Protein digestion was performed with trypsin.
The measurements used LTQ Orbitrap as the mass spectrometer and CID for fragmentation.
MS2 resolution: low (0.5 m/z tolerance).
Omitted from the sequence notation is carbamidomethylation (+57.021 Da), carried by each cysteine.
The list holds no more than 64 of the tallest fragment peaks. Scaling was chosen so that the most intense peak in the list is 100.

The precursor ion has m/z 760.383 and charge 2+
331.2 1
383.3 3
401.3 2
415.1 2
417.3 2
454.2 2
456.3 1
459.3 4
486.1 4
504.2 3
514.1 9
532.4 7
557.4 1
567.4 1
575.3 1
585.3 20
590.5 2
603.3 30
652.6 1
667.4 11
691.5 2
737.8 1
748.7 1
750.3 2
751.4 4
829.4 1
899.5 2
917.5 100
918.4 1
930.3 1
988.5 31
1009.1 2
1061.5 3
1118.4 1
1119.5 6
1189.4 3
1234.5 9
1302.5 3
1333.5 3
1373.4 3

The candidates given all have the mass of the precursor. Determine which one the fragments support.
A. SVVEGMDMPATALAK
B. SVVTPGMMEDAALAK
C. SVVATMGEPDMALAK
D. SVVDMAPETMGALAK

D fits best.

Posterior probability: 0.99
Fragment assignments: 331.2 = y3+; 383.3 = b4-H2O+; 459.3 = y5+; 504.2 = a5+; 514.1 = b5-H2O+; 532.4 = b5+; 585.3 = b6-H2O+; 603.3 = b6+; 667.4 = y13++; 751.4 = prec-H2O++; 829.4 = b8+; 917.5 = y9+; 918.4 = y9+ M+1; 988.5 = y10+; 1061.5 = b10+; 1119.5 = y11+; 1189.4 = b12+; 1234.5 = y12+; 1302.5 = b13+